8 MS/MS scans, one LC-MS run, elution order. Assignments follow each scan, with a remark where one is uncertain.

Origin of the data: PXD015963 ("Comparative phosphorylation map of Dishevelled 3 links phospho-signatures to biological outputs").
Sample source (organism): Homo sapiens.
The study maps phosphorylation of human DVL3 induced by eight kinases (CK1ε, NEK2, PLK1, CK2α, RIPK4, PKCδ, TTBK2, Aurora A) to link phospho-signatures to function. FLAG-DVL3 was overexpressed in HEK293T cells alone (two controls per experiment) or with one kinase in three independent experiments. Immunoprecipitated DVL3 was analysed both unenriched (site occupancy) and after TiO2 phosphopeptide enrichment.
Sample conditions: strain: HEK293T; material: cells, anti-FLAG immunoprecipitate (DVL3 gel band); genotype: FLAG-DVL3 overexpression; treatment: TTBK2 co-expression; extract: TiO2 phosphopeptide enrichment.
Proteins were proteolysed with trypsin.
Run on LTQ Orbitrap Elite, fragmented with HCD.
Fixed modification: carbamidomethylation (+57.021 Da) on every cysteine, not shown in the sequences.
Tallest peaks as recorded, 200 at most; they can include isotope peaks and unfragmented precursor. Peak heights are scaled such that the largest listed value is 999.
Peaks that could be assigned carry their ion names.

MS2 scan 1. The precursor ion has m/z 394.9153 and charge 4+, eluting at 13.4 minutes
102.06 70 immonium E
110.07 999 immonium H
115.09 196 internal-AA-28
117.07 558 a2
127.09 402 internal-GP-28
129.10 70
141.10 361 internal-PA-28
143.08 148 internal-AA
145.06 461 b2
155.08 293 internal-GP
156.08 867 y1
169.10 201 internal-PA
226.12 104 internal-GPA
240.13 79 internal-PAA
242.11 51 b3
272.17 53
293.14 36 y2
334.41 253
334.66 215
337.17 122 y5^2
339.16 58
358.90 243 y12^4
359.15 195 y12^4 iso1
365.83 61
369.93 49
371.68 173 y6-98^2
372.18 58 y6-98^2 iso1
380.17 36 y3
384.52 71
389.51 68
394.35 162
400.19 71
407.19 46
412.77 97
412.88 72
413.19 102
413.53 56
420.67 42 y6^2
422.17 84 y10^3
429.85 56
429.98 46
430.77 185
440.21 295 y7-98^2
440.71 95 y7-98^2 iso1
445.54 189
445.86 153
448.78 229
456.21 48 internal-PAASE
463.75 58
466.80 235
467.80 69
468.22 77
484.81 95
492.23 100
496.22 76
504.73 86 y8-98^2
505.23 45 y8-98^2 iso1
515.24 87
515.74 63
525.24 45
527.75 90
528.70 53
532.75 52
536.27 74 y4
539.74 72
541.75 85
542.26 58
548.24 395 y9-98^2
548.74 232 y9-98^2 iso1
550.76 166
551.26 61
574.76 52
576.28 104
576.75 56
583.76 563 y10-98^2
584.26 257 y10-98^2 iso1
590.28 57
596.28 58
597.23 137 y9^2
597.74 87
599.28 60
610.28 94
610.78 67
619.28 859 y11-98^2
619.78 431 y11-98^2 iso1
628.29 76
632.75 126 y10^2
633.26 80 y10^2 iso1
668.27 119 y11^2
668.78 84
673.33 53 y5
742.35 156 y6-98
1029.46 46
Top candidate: SGPAASEHS[Phospho]HRSHH
Match confidence: very high
Explained intensity: 67% | From protein: Segment polarity protein dishevelled homolog DVL-3 (DVL3, Q92997) | Order not shown by the fragments: S1-G2, S6-H8

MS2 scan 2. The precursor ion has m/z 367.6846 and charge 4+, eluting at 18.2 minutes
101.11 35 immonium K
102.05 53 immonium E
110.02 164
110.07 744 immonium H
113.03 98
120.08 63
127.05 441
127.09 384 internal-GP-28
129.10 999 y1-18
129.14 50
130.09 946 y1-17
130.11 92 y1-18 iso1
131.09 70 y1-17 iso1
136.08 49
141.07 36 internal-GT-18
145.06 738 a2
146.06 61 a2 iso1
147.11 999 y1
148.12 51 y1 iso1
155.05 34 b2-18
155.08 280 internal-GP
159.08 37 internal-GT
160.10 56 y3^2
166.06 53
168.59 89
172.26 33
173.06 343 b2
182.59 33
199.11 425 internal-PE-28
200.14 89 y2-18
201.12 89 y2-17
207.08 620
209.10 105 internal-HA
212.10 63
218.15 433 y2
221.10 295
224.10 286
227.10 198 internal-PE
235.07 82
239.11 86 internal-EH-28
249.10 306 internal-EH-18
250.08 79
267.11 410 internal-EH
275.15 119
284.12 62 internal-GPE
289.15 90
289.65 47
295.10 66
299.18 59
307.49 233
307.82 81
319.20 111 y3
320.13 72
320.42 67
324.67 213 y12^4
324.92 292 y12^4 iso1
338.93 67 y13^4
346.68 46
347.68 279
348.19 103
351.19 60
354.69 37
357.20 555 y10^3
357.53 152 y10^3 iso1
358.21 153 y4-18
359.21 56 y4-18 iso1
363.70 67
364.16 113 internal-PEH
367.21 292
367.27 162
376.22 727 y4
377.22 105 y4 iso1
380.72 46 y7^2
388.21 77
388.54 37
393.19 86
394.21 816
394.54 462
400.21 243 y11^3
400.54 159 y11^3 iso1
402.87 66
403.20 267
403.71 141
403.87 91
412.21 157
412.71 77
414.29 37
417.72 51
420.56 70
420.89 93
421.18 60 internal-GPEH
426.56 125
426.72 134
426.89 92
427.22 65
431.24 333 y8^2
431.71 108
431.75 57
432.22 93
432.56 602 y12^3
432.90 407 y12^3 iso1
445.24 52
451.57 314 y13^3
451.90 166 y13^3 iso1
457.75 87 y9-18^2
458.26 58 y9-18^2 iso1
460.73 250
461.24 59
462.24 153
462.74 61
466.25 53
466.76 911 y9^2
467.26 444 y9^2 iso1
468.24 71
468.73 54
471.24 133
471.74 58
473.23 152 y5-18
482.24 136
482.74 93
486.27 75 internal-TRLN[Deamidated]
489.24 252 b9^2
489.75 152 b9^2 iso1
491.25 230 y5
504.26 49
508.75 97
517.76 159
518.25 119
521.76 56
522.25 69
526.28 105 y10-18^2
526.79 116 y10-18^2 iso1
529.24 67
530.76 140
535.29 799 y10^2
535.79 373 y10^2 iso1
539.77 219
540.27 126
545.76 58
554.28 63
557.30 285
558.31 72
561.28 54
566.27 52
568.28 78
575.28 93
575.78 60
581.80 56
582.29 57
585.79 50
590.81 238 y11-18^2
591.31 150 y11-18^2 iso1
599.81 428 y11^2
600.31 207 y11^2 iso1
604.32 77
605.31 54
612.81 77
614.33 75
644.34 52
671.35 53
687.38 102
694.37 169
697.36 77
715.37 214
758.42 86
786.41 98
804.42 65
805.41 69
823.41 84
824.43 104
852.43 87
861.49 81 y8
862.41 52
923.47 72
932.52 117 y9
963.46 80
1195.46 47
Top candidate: DGPEHATRLN[Deamidated]GTAK
Match confidence: very high
Explained intensity: 59% | From protein: Segment polarity protein dishevelled homolog DVL-3 (DVL3, Q92997) | Order not shown by the fragments: R8-L9

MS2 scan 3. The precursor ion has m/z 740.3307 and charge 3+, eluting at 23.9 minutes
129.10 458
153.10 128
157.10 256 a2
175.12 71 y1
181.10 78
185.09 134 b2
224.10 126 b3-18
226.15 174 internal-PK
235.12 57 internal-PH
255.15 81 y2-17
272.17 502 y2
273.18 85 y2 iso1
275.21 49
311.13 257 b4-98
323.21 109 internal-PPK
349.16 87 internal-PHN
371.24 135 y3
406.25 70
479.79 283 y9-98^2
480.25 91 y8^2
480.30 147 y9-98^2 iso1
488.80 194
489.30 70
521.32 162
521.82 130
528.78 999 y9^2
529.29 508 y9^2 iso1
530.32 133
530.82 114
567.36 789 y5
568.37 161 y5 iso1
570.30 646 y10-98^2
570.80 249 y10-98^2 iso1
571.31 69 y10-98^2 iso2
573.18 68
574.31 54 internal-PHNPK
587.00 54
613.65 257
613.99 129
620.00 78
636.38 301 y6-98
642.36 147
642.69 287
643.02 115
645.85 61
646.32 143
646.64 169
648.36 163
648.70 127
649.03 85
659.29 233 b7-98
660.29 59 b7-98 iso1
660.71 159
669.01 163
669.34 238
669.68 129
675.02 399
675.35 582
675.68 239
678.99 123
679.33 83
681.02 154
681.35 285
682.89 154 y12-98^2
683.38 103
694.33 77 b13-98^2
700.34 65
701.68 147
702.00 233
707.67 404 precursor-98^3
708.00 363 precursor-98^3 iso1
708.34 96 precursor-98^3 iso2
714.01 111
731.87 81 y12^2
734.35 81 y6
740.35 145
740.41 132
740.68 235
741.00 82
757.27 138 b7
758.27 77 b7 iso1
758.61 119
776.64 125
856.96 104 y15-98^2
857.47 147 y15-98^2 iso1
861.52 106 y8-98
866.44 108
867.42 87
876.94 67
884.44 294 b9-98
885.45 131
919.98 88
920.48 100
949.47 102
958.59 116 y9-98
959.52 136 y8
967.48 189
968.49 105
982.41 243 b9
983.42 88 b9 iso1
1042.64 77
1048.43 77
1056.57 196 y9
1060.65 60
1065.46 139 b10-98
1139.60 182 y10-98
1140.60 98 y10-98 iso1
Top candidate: SPGS[Phospho]PHNPKT[Phospho]PPKS[Phospho]PVVPR
Match confidence: moderate
Also possible: S[Phospho]PGSPHNPKT[Phospho]PPKS[Phospho]PVVPR [very low]
The site of the modification is ambiguous.
From protein: Tau-tubulin kinase 2 (TTBK2, Q6IQ55)

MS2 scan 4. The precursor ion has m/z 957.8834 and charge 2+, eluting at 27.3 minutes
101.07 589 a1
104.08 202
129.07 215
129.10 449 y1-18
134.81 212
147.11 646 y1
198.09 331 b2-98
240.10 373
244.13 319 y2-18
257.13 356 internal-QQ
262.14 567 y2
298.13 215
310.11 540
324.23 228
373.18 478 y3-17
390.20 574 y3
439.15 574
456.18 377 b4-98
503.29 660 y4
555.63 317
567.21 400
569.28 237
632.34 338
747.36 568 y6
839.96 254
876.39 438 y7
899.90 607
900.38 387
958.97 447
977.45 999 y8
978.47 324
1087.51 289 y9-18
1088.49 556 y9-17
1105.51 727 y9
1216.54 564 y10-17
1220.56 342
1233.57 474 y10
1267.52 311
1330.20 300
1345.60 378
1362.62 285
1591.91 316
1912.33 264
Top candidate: QS[Phospho]EEQQQTEDELQDK
Match confidence: very high
Explained intensity: 55% | From protein: Beta-casein (CSN2, P02666) | Order not shown by the fragments: Q1-Q5, D10-E11

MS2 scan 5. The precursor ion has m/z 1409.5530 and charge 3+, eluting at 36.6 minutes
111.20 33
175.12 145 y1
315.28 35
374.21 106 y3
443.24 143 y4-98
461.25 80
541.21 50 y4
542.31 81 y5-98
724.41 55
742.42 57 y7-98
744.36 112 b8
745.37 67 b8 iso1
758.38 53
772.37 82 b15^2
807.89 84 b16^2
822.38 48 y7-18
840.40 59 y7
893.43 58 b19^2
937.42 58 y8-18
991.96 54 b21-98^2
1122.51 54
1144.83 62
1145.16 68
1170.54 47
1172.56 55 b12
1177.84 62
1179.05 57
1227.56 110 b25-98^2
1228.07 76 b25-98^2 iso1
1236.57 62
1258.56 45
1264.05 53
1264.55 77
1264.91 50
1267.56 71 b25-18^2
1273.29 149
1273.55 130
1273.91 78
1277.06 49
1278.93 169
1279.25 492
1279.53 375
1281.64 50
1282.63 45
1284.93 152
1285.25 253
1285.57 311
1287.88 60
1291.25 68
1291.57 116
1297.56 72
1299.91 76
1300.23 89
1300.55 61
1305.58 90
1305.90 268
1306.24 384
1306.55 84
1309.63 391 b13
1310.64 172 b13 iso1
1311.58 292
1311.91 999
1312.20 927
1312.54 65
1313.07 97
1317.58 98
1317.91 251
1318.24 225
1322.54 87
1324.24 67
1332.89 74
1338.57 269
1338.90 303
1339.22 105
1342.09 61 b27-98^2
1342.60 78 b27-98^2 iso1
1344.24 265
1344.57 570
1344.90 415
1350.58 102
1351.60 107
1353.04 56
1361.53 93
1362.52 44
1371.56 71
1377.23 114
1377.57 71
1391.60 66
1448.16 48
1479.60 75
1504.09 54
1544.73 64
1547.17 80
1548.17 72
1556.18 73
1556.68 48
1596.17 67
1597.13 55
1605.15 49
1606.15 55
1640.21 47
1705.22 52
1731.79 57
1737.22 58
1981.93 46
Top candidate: TGGIGDSRPPSFHPHAGGGS[Phospho]QENLDNDT[Phospho]ET[Phospho]DSLVS[Phospho]AQR
Match confidence: low
Also possible: TGGIGDSRPPSFHPHAGGGSQENLDNDT[Phospho]ET[Phospho]DS[Phospho]LVS[Phospho]AQR [very low]; TGGIGDSRPPSFHPHAGGGS[Phospho]QENLDNDT[Phospho]ETDS[Phospho]LVS[Phospho]AQR [very low]; TGGIGDSRPPSFHPHAGGGS[Phospho]QENLDNDTET[Phospho]DS[Phospho]LVS[Phospho]AQR [very low]
The site of the modification is ambiguous.
From protein: Segment polarity protein dishevelled homolog DVL-3 (DVL3, Q92997)

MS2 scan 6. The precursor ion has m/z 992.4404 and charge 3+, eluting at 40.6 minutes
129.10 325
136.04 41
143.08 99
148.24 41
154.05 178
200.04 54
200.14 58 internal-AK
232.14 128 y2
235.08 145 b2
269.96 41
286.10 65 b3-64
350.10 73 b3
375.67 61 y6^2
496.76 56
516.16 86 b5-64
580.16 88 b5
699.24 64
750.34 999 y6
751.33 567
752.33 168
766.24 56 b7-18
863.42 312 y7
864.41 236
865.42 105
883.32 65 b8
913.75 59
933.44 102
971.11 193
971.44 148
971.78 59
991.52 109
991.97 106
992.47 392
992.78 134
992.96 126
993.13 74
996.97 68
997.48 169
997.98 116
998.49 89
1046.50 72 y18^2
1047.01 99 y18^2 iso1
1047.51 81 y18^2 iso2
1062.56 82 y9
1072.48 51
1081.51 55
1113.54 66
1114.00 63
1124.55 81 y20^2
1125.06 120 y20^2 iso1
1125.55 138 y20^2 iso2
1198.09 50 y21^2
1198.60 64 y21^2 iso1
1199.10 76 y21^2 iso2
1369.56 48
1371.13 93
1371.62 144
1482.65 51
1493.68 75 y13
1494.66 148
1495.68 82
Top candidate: SM[Oxidation]DDDFGVVKEEISDDNAKLPCFNGR selected as M+1
Match confidence: low
Also possible: SM[Oxidation]DDDFGVVKEEISDDN[Deamidated]AKLPCFNGR [very low]; SM[Oxidation]DDDFGVVKEEISDDNAKLPCFN[Deamidated]GR [very low]

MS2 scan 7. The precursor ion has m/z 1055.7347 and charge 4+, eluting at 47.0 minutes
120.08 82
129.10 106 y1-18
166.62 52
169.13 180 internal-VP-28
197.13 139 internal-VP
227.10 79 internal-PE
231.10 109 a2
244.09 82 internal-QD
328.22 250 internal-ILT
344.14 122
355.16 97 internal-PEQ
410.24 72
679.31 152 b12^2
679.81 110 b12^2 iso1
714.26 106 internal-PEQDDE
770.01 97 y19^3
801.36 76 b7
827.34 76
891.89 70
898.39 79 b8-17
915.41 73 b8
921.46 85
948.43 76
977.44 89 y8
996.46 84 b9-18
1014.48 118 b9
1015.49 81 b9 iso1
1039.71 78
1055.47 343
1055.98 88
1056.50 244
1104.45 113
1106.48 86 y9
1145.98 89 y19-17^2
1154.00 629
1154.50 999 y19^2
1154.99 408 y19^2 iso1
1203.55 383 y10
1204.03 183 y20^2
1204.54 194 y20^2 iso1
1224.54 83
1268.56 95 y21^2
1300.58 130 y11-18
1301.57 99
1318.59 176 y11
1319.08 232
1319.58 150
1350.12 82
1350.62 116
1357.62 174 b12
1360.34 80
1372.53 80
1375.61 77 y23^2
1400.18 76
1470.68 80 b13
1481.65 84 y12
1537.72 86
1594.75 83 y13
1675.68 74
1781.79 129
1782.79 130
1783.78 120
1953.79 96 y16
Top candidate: EEKDGELNVLDDILTEVPEQDDELYN[Deamidated]PESEQDKNEK
Match confidence: high
Explained intensity: 60% | From protein: YTH domain-containing protein 1 (YTHDC1, Q96MU7) | Order not shown by the fragments: E1-L7, L10-D12, L14-T15, P18-Q20, D21-E23, S29-K36

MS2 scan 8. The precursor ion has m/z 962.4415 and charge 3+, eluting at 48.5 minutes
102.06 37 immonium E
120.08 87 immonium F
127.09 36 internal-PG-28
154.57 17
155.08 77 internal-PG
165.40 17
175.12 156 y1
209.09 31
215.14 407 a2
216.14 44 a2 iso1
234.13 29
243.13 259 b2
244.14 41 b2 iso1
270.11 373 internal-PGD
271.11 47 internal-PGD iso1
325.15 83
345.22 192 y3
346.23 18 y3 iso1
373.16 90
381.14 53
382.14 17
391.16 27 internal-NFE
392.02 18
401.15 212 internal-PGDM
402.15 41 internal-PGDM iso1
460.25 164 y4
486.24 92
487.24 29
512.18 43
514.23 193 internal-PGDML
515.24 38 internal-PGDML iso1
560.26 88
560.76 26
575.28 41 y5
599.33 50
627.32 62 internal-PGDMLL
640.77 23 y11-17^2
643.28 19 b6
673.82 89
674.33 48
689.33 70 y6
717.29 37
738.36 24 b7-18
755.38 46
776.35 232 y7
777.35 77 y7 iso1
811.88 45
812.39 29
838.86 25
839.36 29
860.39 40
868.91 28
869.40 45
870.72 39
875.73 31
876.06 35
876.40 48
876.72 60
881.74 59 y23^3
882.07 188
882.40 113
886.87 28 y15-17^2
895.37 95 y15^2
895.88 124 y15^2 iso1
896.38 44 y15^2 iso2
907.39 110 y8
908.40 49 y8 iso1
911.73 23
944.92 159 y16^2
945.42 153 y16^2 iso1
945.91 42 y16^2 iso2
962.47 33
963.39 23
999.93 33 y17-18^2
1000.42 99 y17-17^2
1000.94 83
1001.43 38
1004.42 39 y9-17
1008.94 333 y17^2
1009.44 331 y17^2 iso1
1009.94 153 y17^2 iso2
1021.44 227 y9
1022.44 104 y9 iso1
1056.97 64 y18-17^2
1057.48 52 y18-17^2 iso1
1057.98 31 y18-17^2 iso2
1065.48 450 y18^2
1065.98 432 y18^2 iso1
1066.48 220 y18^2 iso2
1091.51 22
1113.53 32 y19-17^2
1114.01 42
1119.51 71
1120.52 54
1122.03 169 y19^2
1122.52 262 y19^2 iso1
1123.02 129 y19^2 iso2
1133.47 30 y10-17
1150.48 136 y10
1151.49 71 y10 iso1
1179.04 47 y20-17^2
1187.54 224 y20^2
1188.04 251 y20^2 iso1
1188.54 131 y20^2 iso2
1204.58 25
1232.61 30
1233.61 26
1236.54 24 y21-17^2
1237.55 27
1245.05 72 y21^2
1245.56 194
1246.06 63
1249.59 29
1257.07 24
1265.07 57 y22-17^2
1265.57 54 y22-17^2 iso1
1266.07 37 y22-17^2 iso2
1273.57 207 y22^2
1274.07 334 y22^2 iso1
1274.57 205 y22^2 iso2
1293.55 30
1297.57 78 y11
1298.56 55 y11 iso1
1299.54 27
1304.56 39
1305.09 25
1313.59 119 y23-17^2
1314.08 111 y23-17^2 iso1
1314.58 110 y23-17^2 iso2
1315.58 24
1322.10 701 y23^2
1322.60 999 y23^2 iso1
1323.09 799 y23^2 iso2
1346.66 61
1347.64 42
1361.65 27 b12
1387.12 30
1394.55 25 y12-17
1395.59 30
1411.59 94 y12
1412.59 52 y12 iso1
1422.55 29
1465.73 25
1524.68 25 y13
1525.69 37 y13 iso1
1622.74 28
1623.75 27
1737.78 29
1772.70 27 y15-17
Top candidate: IEPGDMLLQVNEINFENMSNDDAVR plus a sodium ion in place of a proton (+21.982 Da), site not determined
Match confidence: high
From protein: Segment polarity protein dishevelled homolog DVL-3 (DVL3, Q92997)